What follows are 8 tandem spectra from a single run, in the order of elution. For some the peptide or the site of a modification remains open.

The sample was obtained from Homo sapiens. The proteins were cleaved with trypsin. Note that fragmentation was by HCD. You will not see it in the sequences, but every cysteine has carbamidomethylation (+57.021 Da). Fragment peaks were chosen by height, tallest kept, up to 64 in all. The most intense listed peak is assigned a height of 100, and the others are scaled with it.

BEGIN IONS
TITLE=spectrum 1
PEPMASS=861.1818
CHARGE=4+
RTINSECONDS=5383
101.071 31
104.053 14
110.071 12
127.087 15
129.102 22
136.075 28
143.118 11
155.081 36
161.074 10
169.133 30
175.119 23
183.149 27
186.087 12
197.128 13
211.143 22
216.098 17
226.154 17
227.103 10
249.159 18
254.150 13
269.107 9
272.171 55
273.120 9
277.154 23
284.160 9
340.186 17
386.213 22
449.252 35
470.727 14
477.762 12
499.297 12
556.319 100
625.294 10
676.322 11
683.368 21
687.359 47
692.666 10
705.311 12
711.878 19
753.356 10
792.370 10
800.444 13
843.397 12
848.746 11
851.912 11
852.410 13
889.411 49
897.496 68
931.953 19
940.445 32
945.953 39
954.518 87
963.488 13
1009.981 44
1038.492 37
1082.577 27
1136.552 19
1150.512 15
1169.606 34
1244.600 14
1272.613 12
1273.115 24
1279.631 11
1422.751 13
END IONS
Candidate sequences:
1. GMQGPPHPHGIQGGPGSQGIQGPVSQGPLMGLNPR at M+1 - probable, 90%
Modifications: none
Stretches of unproven order: G1-H7, P8-G14, P15-G16, S17-G19, P23-V24
Annotation: 101.071 = Q immonium, 104.053 = M immonium, 110.071 = H immonium, 127.087 = int. GP-28, 155.081 = int. GP, 161.074 = a2, 169.133 = int. PV-28, 175.119 = y1, 183.149 = int. PL-28, 186.087 = int. QG, 197.128 = int. PV, 211.143 = int. PL, 216.098 = int. SQ, 254.150 = int. GPV, 272.171 = y2, 273.120 = int. GSQ, 284.160 = int. PVS, 386.213 = y3, 449.252 = y8^2, 477.762 = y9^2, 499.297 = y4, 556.319 = y5, 676.322 = b14^2, 683.368 = y13^2, 687.359 = y6, 692.666 = b22^3, 705.311 = b7, 711.878 = y14^2, 753.356 = b16^2, 800.444 = y7, 848.746 = b27^3, 889.411 = b19^2, 897.496 = y8, 945.953 = b20^2, 954.518 = y9, 1009.981 = b21^2, 1038.492 = b22^2, 1082.577 = y10, 1136.552 = b24^2, 1169.606 = y11, 1272.613 = b27^2, 1273.115 = b27^2 M+1, 1422.751 = y14
Likely co-fragmented peptide: GHTVTEPIQPLEPELPGEGQPEAR [z=3] - 625.294 = b6, 843.397 = y8, 940.445 = y9, 963.488 = b9, 1279.631 = y12

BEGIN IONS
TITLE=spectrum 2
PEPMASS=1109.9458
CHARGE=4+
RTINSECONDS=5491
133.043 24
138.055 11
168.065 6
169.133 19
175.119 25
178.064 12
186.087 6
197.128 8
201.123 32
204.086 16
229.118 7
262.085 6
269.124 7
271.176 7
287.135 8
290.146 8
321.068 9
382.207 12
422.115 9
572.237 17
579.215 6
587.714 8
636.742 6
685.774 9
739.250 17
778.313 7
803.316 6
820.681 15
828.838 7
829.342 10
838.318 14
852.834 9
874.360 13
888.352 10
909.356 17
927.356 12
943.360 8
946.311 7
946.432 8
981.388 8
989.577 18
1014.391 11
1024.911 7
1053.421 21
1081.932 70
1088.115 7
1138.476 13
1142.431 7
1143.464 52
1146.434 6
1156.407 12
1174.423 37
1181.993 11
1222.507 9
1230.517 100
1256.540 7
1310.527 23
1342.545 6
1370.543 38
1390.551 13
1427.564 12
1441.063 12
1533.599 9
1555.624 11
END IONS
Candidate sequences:
1. DIGCDQHTSCPVGQTCCPSLGGSWACCQLPHAVCCEDR at M+1 - probable, 90%
Modifications: only the fixed ones
Stretches of unproven order: D1-I2, G3-T8, P11-V12, C26-Q28, P30-H31, C35-E36
Annotation: 133.043 = C(cam) immonium, 169.133 = int. PV-28, 175.119 = y1, 186.087 = int. GQ, 197.128 = int. PV, 201.123 = a2, 229.118 = b2, 262.085 = int. TC, 269.124 = int. GQT-18, 287.135 = int. GQT, 290.146 = y2, 321.068 = int. CC, 382.207 = int. PVGQ, 422.115 = int. TCC, 572.237 = y9^2, 579.215 = y4, 587.714 = b10^2, 685.774 = b12^2, 739.250 = y5, 778.313 = b14^2, 820.681 = y21^3, 828.838 = b15^2, 829.342 = b15^2 M+1, 838.318 = y6, 852.834 = y13^2, 888.352 = y14^2, 909.356 = y7, 927.356 = b8, 981.388 = y15^2, 1014.391 = b9, 1024.911 = y16^2, 1053.421 = y17^2, 1081.932 = y18^2, 1088.115 = y28^3, 1138.476 = y19^2, 1143.464 = y9, 1146.434 = a10, 1156.407 = b10-18, 1174.423 = b10, 1181.993 = y20^2, 1230.517 = y21^2, 1256.540 = y10, 1310.527 = y22^2, 1342.545 = a12, 1370.543 = b12, 1390.551 = y23^2, 1427.564 = b13, 1441.063 = y24^2, 1533.599 = y26^2, 1555.624 = b14

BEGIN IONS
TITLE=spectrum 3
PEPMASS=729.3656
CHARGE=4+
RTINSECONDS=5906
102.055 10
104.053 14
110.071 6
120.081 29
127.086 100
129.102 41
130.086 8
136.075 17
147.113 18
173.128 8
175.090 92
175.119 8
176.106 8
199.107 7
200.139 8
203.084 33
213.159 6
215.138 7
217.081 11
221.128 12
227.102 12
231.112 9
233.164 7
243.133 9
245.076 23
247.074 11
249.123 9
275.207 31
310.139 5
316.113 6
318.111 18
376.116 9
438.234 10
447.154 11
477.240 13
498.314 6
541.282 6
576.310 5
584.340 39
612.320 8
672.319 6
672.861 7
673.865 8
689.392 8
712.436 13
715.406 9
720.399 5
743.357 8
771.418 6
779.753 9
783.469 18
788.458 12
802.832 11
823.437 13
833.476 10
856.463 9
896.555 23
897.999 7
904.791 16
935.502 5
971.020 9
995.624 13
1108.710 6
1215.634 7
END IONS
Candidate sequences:
1. AMDEMN[Deamidated]GKEIEGEEIEIVLAKPPDKK - secure, 98%
Modifications: deamidation on N6
Stretches of unproven order: A1-M2, N6-I10, G12-E16, P22-D24
Annotation: 102.055 = E immonium, 104.053 = M immonium, 129.102 = y1-18, 130.086 = y1-17, 147.113 = y1, 175.090 = a2, 200.139 = int. AK, 203.084 = b2, 213.159 = int. IV, 215.138 = int. EI-28, 217.081 = int. DE-28, 243.133 = int. EI, 245.076 = int. DE, 247.074 = int. MD, 275.207 = y2, 310.139 = int. PPD, 316.113 = int. EGE, 318.111 = b3, 376.116 = int. MDE, 438.234 = int. KPPD, 447.154 = b4, 498.314 = y9^2, 584.340 = y5, 712.436 = y6, 779.753 = y21^3, 783.469 = y7, 823.437 = y22^3, 833.476 = y15^2, 896.555 = y8, 897.999 = y16^2, 904.791 = y24^3, 995.624 = y9, 1108.710 = y10

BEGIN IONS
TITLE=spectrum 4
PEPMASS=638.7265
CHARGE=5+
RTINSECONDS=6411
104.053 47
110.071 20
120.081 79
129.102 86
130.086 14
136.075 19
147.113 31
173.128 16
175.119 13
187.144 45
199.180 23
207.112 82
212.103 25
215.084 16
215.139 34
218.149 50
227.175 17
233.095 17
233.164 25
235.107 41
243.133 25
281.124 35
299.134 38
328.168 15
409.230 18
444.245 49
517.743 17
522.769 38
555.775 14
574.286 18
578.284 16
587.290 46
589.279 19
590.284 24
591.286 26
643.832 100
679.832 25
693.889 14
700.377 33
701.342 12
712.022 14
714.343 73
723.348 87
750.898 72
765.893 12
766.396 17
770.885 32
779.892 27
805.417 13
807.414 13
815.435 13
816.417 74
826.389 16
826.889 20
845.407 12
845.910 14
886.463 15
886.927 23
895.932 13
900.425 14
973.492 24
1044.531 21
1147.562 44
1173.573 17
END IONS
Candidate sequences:
1. SFTPHQQAHIPNSIMTILEASGKQEPEAK - secure, 99%
Modifications: none
Stretches of unproven order: S1-F2, T3-Q7, A8-H9, P11-N12, G22-K23, Q24-E25, P26-E27
Annotation: 104.053 = M immonium, 110.071 = H immonium, 120.081 = F immonium, 129.102 = y1-18, 130.086 = y1-17, 147.113 = y1, 187.144 = int. TI-28, 199.180 = int. IL-28, 207.112 = a2, 212.103 = int. PN, 215.084 = int. MT-18, 215.139 = int. TI, 218.149 = y2, 227.175 = int. IL, 233.095 = int. MT, 235.107 = b2, 243.133 = int. LE, 281.124 = int. PNS-18, 299.134 = int. PNS, 444.245 = y4, 517.743 = b9^2, 522.769 = y10^2, 574.286 = b10^2, 578.284 = y11-18^2, 587.290 = y11^2, 643.832 = y12^2, 679.832 = b12^2, 700.377 = y13^2, 701.342 = y6, 714.343 = b13-18^2, 723.348 = b13^2, 750.898 = y14^2, 770.885 = b14-18^2, 779.892 = b14^2, 807.414 = y15-18^2, 816.417 = y15^2, 826.389 = b7, 845.407 = b15^2, 845.910 = b15^2 M+1, 886.463 = y8, 886.927 = b16-18^2, 895.932 = b16^2, 973.492 = y9, 1044.531 = y10, 1147.562 = b10, 1173.573 = y11

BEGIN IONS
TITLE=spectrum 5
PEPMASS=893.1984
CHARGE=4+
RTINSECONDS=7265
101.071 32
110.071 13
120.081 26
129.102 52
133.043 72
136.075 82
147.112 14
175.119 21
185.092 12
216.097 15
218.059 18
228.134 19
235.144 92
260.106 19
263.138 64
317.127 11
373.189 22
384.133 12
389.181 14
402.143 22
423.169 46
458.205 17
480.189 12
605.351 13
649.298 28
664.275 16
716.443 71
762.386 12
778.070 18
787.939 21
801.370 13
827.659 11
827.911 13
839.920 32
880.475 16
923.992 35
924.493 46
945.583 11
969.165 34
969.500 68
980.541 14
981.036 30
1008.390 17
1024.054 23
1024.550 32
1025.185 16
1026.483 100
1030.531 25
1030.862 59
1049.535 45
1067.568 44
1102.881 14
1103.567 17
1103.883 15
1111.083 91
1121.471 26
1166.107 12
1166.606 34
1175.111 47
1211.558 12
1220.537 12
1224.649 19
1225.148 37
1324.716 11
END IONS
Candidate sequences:
1. VYCGPSPSCLVQSSSLSNAHIDYTTKPAIIFR at M+1 - probable, 90%
Modifications: only the fixed ones
Stretches of unproven order: V1-Y2, P5-S6, P7-C9, N18-A19, H20-I21, Y23-T24, T25-K26, P27-F31
Annotation: 101.071 = Q immonium, 110.071 = H immonium, 120.081 = F immonium, 133.043 = C(cam) immonium, 136.075 = Y immonium, 175.119 = y1, 185.092 = int. PS, 216.097 = int. QS, 218.059 = int. CG, 228.134 = int. VQ, 235.144 = a2, 263.138 = b2, 373.189 = int. CLV, 402.143 = int. CGPS, 423.169 = b3, 458.205 = int. PSCL, 480.189 = b4, 605.351 = y10^2, 664.275 = b6, 716.443 = y6, 787.939 = y13^2, 880.475 = y15^2, 923.992 = y16^2, 924.493 = y16^2 M+1, 945.583 = y8, 969.165 = y26^3, 969.500 = y26^3 M+1, 980.541 = y17^2, 981.036 = y17^2 M+1, 1008.390 = b9, 1024.054 = y18^2, 1024.550 = y18^2 M+1, 1030.531 = y28^3, 1030.862 = y28^3 M+1, 1049.535 = y29^3, 1067.568 = y19^2, 1102.881 = y30^3, 1111.083 = y20^2, 1121.471 = b10, 1166.107 = y21-18^2, 1166.606 = y21-17^2, 1175.111 = y21^2, 1220.537 = b11, 1224.649 = y22^2, 1225.148 = y22^2 M+1, 1324.716 = y11

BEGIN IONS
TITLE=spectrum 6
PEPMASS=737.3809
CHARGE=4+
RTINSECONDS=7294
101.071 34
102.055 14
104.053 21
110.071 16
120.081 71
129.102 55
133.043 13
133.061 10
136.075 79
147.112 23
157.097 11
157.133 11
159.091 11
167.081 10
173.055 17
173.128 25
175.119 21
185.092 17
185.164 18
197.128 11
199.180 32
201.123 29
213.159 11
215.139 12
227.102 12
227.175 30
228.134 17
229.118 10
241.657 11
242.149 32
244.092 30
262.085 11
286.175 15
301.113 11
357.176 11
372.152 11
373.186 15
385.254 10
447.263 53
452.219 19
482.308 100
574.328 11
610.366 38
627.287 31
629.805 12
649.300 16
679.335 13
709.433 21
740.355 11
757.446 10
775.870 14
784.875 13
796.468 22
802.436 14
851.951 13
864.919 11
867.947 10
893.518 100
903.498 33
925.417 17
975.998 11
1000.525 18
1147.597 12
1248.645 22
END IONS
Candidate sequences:
1. FGGEHVPNSPFQVTALAGDQPSVQPPLR at M+1 - probable, 90%
Modifications: none
Stretches of unproven order: F1-V6, P7-S9, P10-Q12, V13-A15, L16-Q20, P26-L27
Annotation: 101.071 = Q immonium, 102.055 = E immonium, 110.071 = H immonium, 120.081 = F immonium, 175.119 = y1, 241.657 = y4^2, 242.149 = int. LAG, 244.092 = int. GGE, 286.175 = int. TAL, 301.113 = int. GDQ, 357.176 = int. LAGD, 372.152 = int. AGDQ, 373.186 = int. PFQ, 385.254 = y3, 447.263 = y8^2, 482.308 = y4, 610.366 = y5, 627.287 = b6, 649.300 = b12^2, 709.433 = y6, 740.355 = b14-18^2, 775.870 = b15-18^2, 784.875 = b15^2, 796.468 = y7, 893.518 = y8, 925.417 = b9

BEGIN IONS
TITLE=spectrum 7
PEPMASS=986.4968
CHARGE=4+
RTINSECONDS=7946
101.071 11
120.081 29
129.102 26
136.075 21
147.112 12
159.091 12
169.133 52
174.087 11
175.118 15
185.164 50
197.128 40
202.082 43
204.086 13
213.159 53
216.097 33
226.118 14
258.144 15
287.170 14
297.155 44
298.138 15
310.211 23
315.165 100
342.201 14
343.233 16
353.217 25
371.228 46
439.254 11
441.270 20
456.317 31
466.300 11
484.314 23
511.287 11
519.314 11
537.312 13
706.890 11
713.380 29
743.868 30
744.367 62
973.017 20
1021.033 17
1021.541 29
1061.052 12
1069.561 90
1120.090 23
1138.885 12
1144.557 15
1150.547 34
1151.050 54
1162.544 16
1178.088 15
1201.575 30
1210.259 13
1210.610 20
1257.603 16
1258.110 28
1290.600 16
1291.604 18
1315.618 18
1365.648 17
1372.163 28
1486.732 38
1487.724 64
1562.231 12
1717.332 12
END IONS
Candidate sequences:
1. NSLPVPVLETYNTCDTPPPLNNLTPYRDDGKEALK at M+1 - outside chance, 35%
2. NSLPVPVLETYN[Deamidated]TCDTPPPLNNLTPYRDDGKEALK - outside chance, 25%
Annotation (best match): 129.102 = y1-18, 136.075 = Y immonium, 147.112 = y1, 174.087 = a2, 202.082 = b2, 287.170 = a3, 297.155 = b3-18, 298.138 = b3-17, 310.211 = int. LPV, 315.165 = b3, 342.201 = int. VLE, 439.254 = int. PVLE, 511.287 = b5, 713.380 = y19^3, 1021.033 = y18^2, 1021.541 = y18^2 M+1, 1061.052 = y19-17^2, 1069.561 = y19^2, 1120.090 = y20^2, 1144.557 = y30^3, 1257.603 = y22^2, 1258.110 = y22^2 M+1

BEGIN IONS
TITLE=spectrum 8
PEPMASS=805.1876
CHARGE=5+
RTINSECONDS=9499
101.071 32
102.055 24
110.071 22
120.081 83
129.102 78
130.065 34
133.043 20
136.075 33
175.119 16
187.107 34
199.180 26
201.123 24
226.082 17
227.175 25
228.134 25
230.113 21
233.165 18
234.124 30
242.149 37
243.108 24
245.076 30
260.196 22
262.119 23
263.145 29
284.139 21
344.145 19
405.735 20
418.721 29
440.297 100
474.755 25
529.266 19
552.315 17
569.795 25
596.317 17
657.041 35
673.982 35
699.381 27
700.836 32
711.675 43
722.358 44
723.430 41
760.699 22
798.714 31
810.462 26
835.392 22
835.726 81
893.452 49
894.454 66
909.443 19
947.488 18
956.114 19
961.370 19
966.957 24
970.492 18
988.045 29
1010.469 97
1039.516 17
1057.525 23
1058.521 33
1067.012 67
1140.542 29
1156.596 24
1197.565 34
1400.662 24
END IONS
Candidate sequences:
1. LRGLPWSCSVEDVQNFLSDCTIHDGAAGVHFIYTR at M+1 - favoured, 80%
2. LRGLPWSCSVEDVQ[Deamidated]NFLSDCTIHDGAAGVHFIYTR - outside chance, 10%
Annotation (best match): 101.071 = Q immonium, 102.055 = E immonium, 110.071 = H immonium, 120.081 = F immonium, 133.043 = C(cam) immonium, 136.075 = Y immonium, 175.119 = y1, 187.107 = int. SV, 201.123 = int. LS, 228.134 = int. VQ, 234.124 = int. NF-28, 243.108 = int. QN, 245.076 = int. ED, 262.119 = int. NF, 284.139 = int. PW, 344.145 = int. VED, 405.735 = b7^2, 418.721 = y6^2, 440.297 = b4, 529.266 = b9^2, 552.315 = y4, 569.795 = b10-18^2, 596.317 = y11^2, 673.982 = y18^3, 699.381 = y5, 700.836 = b12^2, 711.675 = y19^3, 722.358 = y13^2, 723.430 = b6, 760.699 = y20^3, 798.714 = y21^3, 810.462 = b7, 909.443 = y16^2, 966.957 = y17^2, 970.492 = b8, 1010.469 = y18^2, 1039.516 = b9-18, 1057.525 = b9, 1058.521 = b9 M+1, 1067.012 = y19^2, 1140.542 = y20^2, 1156.596 = b10, 1197.565 = y21^2, 1400.662 = b12